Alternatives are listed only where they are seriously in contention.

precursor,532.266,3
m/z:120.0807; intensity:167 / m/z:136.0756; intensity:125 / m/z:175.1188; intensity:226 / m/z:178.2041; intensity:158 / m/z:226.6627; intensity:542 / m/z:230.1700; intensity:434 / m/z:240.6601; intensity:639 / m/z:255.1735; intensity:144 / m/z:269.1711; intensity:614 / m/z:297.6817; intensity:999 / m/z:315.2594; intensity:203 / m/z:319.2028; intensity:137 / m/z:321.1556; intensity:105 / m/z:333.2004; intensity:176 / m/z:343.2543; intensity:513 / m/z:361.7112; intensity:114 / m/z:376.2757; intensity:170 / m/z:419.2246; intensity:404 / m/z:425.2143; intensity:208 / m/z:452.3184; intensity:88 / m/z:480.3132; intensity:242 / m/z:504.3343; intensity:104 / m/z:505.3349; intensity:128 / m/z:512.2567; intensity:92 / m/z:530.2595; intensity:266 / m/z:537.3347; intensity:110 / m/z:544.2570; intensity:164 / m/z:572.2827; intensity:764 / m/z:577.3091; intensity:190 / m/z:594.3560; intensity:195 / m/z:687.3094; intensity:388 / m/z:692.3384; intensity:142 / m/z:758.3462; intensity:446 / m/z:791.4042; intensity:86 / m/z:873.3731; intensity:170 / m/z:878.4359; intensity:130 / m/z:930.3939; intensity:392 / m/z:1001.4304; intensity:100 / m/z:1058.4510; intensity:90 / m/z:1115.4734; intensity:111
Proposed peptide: [TMT6plex]-LHGGAGDADFSYR
P(correct): 99%
PTMs: a TMT 6/10/11-plex tag on the N-terminus | Formula: C67[13C]4H104N19[15N]O22 | Share of listed intensity explained: 77% | Cleavages seen: 11 of 12 | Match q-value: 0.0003 | Source protein: Chloride channel CLIC-like protein 1 (Clcc1, Q99LI2) | Protein's organism: Mus musculus | Precursor neutral mass: 1593.776 Da
Ions assigned: 120.08 (imm F), 136.08 (imm Y), 175.12 (y_1), 230.17 (whole tag), 240.66 (b_2 2+), 269.17 (b_3 2+), 297.68 (b_4 2+), 315.26 (a_1), 321.16 (y_2-NH3), 333.20 (b_5 2+), 343.25 (b_1), 361.71 (b_6 2+), 419.22 (b_7 2+), 425.21 (y_3), 452.32 (a_2), 480.31 (b_2), 512.26 (b_9 2+), 537.33 (b_3), 572.28 (y_4), 594.36 (b_4), 687.31 (y_5), 758.35 (y_6), 873.37 (y_7), 930.39 (y_8), 1001.43 (y_9), 1058.45 (y_10), 1115.47 (y_11)

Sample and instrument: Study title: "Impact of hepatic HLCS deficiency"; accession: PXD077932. organism=Mus musculus. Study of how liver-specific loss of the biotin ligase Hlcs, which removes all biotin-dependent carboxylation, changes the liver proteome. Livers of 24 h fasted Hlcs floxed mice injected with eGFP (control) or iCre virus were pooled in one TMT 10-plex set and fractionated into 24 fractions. Digestion was done with trypsin. How were the spectra acquired? On Orbitrap Fusion Lumos, using HCD.